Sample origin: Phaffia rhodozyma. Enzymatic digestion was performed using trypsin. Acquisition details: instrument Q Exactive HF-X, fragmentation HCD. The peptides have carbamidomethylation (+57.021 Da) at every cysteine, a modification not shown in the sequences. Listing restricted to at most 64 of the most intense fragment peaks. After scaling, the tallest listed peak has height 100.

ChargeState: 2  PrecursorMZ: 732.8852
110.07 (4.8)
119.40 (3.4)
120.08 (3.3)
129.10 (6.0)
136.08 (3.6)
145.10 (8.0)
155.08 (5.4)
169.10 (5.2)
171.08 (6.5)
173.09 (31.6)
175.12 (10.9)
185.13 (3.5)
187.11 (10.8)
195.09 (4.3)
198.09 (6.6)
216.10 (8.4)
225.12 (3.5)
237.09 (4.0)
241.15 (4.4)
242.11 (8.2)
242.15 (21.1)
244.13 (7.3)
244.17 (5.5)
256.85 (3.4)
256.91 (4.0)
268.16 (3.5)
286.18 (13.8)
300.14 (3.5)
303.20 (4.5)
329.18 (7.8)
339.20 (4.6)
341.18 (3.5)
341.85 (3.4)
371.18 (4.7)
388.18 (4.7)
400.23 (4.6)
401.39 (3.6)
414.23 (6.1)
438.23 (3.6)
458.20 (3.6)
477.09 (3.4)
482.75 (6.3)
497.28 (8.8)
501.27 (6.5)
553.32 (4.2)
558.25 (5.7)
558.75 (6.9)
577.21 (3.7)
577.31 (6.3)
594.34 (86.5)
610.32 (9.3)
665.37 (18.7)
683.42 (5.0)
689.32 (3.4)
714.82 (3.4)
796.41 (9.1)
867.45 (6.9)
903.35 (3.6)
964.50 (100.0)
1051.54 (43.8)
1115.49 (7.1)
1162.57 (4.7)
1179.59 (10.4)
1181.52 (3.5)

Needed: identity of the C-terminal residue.
Arginine, symbol R.

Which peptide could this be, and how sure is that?
TALQSPAMAPPPQR (confidence 99%)

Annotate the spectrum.
y9 at 964.50; y5 at 594.34; y10 at 1051.54; b2 at 173.09; int LQ at 242.15; y6 at 665.37; b3 at 286.18; y1 at 175.12; y11 at 1179.59; y7 at 796.41; y4 at 497.28; int QS at 216.10; a2 at 145.10; int LQS at 329.18; y8 at 867.45; int QS-H2O at 198.09; b5 at 501.27; y9++ at 482.75; y5-NH3 at 577.31; b4 at 414.23; b2-H2O at 155.08; int PA at 169.10; y11-NH3 at 1162.57; int PAMA at 371.18; y3 at 400.23; b3-H2O at 268.16; int AL at 185.13; int PAM at 300.14

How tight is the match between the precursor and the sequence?
The theoretical m/z is 732.8850, which gives an error of +0.2 ppm.

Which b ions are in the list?
b2, b3, b4 and b5.